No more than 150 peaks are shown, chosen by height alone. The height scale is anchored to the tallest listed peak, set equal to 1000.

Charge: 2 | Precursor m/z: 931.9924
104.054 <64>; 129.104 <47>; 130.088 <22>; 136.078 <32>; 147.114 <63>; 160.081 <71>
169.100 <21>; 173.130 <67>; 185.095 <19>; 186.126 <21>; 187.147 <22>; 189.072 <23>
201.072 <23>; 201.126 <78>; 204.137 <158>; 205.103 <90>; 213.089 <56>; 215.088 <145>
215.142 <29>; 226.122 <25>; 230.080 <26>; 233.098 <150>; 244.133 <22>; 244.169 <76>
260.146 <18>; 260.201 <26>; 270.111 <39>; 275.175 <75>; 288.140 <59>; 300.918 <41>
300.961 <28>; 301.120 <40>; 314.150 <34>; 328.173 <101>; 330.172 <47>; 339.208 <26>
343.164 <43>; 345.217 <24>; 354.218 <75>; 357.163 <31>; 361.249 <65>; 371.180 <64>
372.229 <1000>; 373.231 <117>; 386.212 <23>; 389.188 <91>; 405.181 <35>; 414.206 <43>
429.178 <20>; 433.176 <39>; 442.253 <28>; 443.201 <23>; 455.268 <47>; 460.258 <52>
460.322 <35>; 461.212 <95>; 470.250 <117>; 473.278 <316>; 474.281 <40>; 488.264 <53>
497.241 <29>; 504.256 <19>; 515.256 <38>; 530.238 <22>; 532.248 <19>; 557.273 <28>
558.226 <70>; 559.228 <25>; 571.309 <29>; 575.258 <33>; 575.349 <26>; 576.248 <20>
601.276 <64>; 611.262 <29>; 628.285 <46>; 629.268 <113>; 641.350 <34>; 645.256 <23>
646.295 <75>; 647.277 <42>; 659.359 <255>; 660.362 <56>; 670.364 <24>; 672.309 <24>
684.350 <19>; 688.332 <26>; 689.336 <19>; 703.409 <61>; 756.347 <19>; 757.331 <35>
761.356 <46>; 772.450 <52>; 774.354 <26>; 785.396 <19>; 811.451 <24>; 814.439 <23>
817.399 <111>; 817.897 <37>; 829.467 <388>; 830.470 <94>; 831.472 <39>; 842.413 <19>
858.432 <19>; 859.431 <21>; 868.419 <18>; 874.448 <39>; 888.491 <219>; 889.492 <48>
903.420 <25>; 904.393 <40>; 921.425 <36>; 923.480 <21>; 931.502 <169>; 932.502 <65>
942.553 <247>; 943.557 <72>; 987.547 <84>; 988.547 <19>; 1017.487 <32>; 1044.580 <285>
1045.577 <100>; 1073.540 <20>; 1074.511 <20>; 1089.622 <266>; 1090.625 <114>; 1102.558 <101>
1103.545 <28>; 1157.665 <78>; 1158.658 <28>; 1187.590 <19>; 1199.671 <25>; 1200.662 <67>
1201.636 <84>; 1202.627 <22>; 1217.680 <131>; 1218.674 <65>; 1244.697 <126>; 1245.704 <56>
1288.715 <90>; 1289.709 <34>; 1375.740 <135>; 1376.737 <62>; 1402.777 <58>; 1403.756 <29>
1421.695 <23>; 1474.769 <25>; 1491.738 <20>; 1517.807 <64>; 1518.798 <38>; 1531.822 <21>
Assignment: MTLDNAQFLGIWTPAGK 99%
Chemical formula: C85H131N21O24S
Monoisotopic mass: 1861.9397 Da
Precursor mass error: +16.4 ppm
Matched intensity: 59%
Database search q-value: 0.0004
Interpreted peaks:
m/z 372.229: y4
m/z 829.467: y8
m/z 473.278: y5
m/z 1089.622: y10
m/z 659.359: y6
m/z 942.553: y9
m/z 204.137: y2
m/z 233.098: b2
m/z 215.088: b2-H2O
m/z 1217.680: y11
m/z 373.231: y4 iso1
m/z 1090.625: y10 iso1
m/z 629.268: b6-NH3
m/z 328.173: b3-H2O
m/z 461.212: b4
m/z 830.470: y8 iso1
m/z 1288.715: y12
m/z 205.103: a2
m/z 646.295: b6
m/z 354.218: y4-H2O
m/z 275.175: y3
m/z 943.557: y9 iso1
m/z 558.226: b5-NH3
m/z 1200.662: y11-NH3
m/z 1218.674: y11 iso1
m/z 104.054: immonium M
m/z 147.114: y1
m/z 288.140: internal-WT
m/z 1402.777: y13
m/z 660.362: y6 iso1
m/z 772.450: y7
m/z 460.258: internal-AQFL
m/z 129.104: y1-H2O
m/z 330.172: internal-TLD
m/z 455.268: y5-H2O
m/z 628.285: b6-H2O
m/z 414.206: internal-LDNA
m/z 343.164: internal-LDN
m/z 474.281: y5 iso1
m/z 301.120: internal-DNA
m/z 904.393: b8-NH3
m/z 921.425: b8
m/z 757.331: b7-NH3
m/z 1289.709: y12 iso1
m/z 641.350: y6-H2O
m/z 314.150: internal-NAQ
m/z 575.258: b5
m/z 1017.487: b9-NH3
m/z 215.142: internal-TL
m/z 774.354: b7
m/z 230.080: internal-DN
m/z 1199.671: y11-H2O
m/z 226.122: internal-PAG
m/z 903.420: b8-H2O
m/z 559.228: b5-NH3 iso1
m/z 811.451: y8-H2O
m/z 443.201: b4-H2O
m/z 130.088: y1-NH3
m/z 187.147: internal-TL-CO
m/z 169.100: internal-PA
m/z 186.126: y2-H2O
m/z 923.480: p-NH3++
m/z 1074.511: b10-NH3
m/z 1491.738: b13
m/z 429.178: internal-DNAQ
m/z 756.347: b7-H2O
m/z 1187.590: b11-NH3
Likely co-fragmented peptide: SIMGVMSLGVGQGADVTIK/2 at m/z 932.00, with b2 201.126, y2 260.201, y3 361.249, b4 389.188, y4 460.322, y5 575.349, y7 703.409, y8 831.472, y9 888.491, y11 1044.580, y12 1157.665, y13 1244.697, y14 1375.740

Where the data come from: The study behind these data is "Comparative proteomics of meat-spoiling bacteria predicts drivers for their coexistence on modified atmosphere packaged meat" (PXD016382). The protease here was trypsin. Acquisition: HCD on Q Exactive HF-X.